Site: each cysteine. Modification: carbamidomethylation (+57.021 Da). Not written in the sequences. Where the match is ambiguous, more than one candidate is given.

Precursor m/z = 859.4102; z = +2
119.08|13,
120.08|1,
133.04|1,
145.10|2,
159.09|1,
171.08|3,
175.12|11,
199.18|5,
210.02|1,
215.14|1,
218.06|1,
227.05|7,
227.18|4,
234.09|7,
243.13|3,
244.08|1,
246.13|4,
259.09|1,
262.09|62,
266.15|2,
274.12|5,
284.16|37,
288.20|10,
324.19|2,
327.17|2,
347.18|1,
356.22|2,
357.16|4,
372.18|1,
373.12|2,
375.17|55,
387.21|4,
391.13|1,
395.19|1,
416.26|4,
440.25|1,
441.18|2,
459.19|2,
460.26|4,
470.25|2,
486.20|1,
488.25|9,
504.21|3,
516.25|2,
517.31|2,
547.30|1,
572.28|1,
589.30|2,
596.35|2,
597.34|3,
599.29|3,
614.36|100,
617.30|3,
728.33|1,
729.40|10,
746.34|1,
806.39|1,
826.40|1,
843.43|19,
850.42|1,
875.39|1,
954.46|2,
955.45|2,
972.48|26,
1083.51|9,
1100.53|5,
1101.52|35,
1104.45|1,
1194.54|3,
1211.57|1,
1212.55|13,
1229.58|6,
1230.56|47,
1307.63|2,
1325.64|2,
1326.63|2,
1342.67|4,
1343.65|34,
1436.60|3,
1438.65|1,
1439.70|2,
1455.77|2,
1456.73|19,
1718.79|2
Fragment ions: 175.12: y1+ | 288.20: y2+ | 416.26: y3+ | 517.31: y4+ | 614.36: y5+ | 729.40: y6+ | 843.43: y7+ | 972.48: y8+ | 1101.52: y9+ | 1230.56: y10+ | 1343.65: y11+ | 1456.73: y12+ | 262.09: b2+ | 375.17: b3+ | 488.25: b4+ | 617.30: b5+ | 746.34: b6+ | 875.39: b7+ | 1104.45: b9+ | 596.35: y5-H2O+ | 597.34: y5-NH3+ | 826.40: y7-NH3+ | 954.46: y8-H2O+ | 955.45: y8-NH3+ | 1083.51: y9-H2O+ | 1212.55: y10-H2O+ | 1325.64: y11-H2O+ | 1326.63: y11-NH3+ | 1439.70: y12-NH3+ | 244.08: b2-H2O+ | 357.16: b3-H2O+ | 470.25: b4-H2O+ | 599.29: b5-H2O+ | 728.33: b6-H2O+ | 234.09: a2+ | 347.18: a3+ | 460.26: a4+ | 589.30: a5+ | 199.18: LL-CO internal | 215.14: LE-CO internal | 227.18: LL internal | 243.13: LE internal | 246.13: CL-CO internal | 259.09: EQ[Deamidated] internal | 274.12: CL internal | 327.17: PTQ internal | 356.22: LLE internal | 372.18: LEQ[Deamidated] internal | 387.21: CLL internal | 440.25: PTQL internal | 516.25: CLLE internal | 133.04: immonium C(cam)
Peptide: TCLLEQ[Deamidated]ENDPTQLR (prob. 0.99)
Elemental formula: C70H116N20O28S
Calculated monoisotopic mass: 1716.7989 Da
Protein: Biotin carboxylase (SMACR_09567, A0A8S8ZG96)
Precursor neutral mass: 1716.806 Da
Residues whose order the peaks leave open: T1-C2

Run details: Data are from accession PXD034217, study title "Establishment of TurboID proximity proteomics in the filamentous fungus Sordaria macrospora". Sampled organism(s): Sordaria macrospora. The sample: material: mycelium; medium: Sordaria Westergaard's medium with 50 nM biotin and 40 mg/L arginine; time: 4 days growth; treatment: biotin boost 10 µM, 30 min; extract: biotin affinity purification (Strep-Tactin). The peptides come from proteins digested with trypsin. The experiment used Q Exactive HF as its mass spectrometer. Processing: isotope clusters collapsed and converted to charge 1; other peaks left as measured.